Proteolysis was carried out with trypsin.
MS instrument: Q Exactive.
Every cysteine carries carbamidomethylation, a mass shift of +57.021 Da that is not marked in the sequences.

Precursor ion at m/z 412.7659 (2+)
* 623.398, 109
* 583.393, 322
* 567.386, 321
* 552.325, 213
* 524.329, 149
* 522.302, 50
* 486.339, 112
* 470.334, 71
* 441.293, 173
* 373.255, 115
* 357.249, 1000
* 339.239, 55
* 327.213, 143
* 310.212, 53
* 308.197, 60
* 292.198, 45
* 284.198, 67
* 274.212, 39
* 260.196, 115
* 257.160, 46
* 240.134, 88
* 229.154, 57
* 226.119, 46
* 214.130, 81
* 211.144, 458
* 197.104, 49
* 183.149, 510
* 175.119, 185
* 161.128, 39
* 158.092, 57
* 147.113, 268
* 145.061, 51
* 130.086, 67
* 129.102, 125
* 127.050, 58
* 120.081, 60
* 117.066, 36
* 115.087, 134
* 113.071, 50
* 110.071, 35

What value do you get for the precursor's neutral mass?
Neutral mass: 823.517 Da; formula: (m/z − 1.00728) × 2.

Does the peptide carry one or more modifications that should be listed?
No, nothing to report.

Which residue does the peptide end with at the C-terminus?
Lysine, i.e. K.

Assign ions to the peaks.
[(147.113, "y1"), (260.196, "y2"), (357.249, "y3"), (470.334, "y4"), (567.386, "y5"), (284.198, "y5²⁺"), (145.061, "b2"), (129.102, "y1-H2O"), (130.086, "y1-NH3"), (339.239, "y3-H2O"), (127.050, "b2-H2O"), (240.134, "b3-H2O"), (117.066, "a2"), (308.197, "internal PLP")]

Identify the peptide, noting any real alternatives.
GSIPLPLK
Probability: 99%

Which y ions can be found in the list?
y1, y2, y3, y4 and y5.